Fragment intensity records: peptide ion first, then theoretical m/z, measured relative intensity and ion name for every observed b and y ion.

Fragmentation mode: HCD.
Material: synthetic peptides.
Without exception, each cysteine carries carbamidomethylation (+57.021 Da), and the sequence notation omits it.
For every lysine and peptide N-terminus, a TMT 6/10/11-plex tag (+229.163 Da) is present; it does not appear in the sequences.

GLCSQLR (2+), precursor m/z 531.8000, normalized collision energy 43
175.119 999 y1
287.192 290 b1
288.203 130 y2
400.276 420 b2
416.262 60 y3
503.294 120 y4
560.306 519 b3
647.338 340 b4
663.324 130 y5
775.397 380 b5
776.408 210 y6

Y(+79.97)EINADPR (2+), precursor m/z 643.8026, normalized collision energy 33
175.119 40 y1
272.172 999 y2
473.200 20 b1
602.242 20 b2
715.327 20 b3
829.369 20 b4
900.407 20 b5
1015.434 420 b6

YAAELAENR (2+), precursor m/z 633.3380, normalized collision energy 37
175.119 500 y1
289.162 879 y2
393.234 410 b1
418.204 50 y3
464.271 300 b2
489.242 80 y4
535.308 300 b3
602.326 330 y5
664.350 999 b4
731.368 100 y6
777.434 569 b5
802.405 200 y7
848.472 450 b6
873.442 440 y8
977.514 290 b7